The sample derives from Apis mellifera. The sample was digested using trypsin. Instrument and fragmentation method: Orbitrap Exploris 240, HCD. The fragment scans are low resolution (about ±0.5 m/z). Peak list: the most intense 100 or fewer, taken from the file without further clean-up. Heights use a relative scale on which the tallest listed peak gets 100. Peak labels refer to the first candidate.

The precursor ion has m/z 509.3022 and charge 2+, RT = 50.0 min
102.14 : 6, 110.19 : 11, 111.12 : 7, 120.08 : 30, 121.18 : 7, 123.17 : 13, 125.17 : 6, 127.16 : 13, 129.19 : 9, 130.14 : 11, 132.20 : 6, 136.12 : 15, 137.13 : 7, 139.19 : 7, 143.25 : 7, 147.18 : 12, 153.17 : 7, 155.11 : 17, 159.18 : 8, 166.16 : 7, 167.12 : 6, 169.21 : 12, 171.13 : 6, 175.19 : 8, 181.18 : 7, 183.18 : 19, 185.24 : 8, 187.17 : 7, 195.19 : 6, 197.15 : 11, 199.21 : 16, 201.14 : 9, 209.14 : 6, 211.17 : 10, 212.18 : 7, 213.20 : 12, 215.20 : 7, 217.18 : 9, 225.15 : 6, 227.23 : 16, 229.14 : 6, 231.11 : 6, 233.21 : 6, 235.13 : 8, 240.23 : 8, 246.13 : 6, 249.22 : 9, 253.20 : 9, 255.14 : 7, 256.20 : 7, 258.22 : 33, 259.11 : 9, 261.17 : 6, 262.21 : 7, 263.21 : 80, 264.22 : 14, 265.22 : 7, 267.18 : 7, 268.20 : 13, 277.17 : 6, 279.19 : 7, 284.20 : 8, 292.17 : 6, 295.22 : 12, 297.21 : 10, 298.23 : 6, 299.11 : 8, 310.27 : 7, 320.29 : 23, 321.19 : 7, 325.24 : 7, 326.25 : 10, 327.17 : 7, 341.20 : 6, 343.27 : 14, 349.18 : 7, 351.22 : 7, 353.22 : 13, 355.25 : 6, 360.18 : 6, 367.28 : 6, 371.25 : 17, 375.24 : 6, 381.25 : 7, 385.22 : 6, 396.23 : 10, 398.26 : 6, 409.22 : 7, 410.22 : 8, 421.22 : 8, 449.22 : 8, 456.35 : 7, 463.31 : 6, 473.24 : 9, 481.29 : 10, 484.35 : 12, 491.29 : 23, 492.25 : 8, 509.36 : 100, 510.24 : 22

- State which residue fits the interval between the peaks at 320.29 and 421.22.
  The step is 100.93; threonine (T) has residue mass 101.05 and matches it.

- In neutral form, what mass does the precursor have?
  Mass (neutral) 1016.590 Da, computed as (m/z − 1.00728) × 2.

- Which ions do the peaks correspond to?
  y1	166.16
y2	263.21
y3	320.29
y4	421.22
b3	258.22
b4	371.25
b5	484.35
b2-H2O	127.16
b3-H2O	240.23
a4	343.27
imm. F	120.08

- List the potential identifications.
  SGLLLITGPF
Conf.: very strong, 99%

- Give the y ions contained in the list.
  y1, y2, y3 and y4.

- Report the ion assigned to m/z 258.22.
  The ion observed at m/z 258.22 is b3. It represents the first 3 residues (SGL), charge 1+.

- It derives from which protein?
  Large ribosomal subunit protein eL6 (409479, A0A7M7GLH5), residues 153 to 162.